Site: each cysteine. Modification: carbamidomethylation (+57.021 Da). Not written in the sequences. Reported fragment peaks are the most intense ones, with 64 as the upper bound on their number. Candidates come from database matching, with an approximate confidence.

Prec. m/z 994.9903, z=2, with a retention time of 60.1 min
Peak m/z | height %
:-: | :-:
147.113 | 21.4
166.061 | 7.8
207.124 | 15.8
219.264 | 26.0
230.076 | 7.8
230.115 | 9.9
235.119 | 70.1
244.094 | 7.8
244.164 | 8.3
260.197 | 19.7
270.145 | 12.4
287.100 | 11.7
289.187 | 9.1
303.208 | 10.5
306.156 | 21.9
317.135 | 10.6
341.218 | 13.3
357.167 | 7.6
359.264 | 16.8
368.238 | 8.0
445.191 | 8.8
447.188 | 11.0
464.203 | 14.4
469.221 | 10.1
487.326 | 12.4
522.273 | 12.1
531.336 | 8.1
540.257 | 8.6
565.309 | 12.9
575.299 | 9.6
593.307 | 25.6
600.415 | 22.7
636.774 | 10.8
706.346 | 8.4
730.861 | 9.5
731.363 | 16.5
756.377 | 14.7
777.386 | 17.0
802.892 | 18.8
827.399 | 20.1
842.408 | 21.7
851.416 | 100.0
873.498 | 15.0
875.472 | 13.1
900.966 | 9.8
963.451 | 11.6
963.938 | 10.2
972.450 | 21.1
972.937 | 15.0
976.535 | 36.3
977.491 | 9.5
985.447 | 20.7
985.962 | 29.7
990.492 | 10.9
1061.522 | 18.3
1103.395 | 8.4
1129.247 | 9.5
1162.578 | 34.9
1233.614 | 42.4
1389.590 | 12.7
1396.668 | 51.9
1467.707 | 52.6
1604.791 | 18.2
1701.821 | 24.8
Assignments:
- y16²⁺, 851.42
- internal-PH, 235.12
- y14, 1467.71
- y13, 1396.67
- y12, 1233.61
- y11, 1162.58
- b6, 593.31
- y16, 1701.82
- y6, 600.42
- internal-PHA, 306.16
- y16-H2O²⁺, 842.41
- y1, 147.11
- b8, 827.40
- y2, 260.20
- y15²⁺, 802.89
- y10, 1061.52
- y15, 1604.79
- y3, 359.26
- internal-PH-CO, 207.12
- b7, 756.38
- internal-LGAV, 341.22
- y8, 875.47
- a6, 565.31
- b13, 1389.59
- b3-H2O, 270.15
- y5, 487.33
- b5, 522.27
- y9, 990.49
- internal-PHAY, 469.22
- y17²⁺, 900.97
- b6-H2O, 575.30
- internal-PHAYA, 540.26
First choice: STVPHAYATADCDLGAVLK
Certainty: high
Mods: only the fixed ones; Elemental formula: C86H137N23O29S; Precursor mass error: -0.6 ppm; Intensity explained: 65%; Bond coverage: 15 of 18; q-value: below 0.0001; Species: Homo sapiens; Measured neutral mass: 1987.966 Da

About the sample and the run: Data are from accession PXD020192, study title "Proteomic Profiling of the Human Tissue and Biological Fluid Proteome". The origin of the sample is Homo sapiens. Digestion: trypsin. How were the spectra acquired? On Q Exactive HF, using HCD.